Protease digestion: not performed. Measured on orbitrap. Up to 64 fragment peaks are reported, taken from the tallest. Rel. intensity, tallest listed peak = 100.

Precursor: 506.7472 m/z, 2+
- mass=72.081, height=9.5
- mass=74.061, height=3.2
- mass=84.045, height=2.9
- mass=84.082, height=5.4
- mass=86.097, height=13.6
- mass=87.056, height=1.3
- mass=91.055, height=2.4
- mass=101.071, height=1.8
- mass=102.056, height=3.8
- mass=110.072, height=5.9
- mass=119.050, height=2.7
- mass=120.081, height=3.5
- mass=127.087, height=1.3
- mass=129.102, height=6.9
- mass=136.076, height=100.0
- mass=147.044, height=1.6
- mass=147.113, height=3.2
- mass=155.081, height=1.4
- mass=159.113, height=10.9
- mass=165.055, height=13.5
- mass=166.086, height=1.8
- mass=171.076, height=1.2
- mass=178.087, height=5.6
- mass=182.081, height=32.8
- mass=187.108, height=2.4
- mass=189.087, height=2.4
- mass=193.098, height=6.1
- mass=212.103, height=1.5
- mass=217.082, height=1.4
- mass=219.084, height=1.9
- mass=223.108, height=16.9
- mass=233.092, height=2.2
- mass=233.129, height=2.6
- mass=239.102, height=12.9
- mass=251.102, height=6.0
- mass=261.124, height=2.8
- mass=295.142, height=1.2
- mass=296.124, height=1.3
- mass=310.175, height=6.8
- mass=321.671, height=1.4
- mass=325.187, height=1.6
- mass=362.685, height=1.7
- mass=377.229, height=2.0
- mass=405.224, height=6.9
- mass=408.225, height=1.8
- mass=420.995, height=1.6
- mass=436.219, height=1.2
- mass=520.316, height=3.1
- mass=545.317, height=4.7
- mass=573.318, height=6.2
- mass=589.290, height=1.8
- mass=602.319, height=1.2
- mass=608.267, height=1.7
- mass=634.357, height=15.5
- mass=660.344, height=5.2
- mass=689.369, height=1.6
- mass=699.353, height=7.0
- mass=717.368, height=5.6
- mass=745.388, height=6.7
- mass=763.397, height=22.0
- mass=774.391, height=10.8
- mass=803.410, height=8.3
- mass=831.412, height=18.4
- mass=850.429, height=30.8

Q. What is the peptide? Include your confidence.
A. RTFPASGGGY
Est. probability: 99%
Not ruled out: -

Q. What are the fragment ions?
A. {"136.076": "imm(Y)", "182.081": "y1", "831.412": "b9", "239.102": "y2", "774.391": "b8", "699.353": "b7-H2O", "405.224": "b3", "573.318": "b5", "717.368": "b7", "660.344": "b6", "545.317": "a5", "120.081": "imm(F)", "74.061": "imm(T)", "377.229": "a3", "608.267": "y7", "689.369": "a7", "321.671": "b6-H2O++", "296.124": "y3"}

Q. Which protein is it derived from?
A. Insulin receptor substrate 2 (IRS2, Q9Y4H2), residues 718 to 727.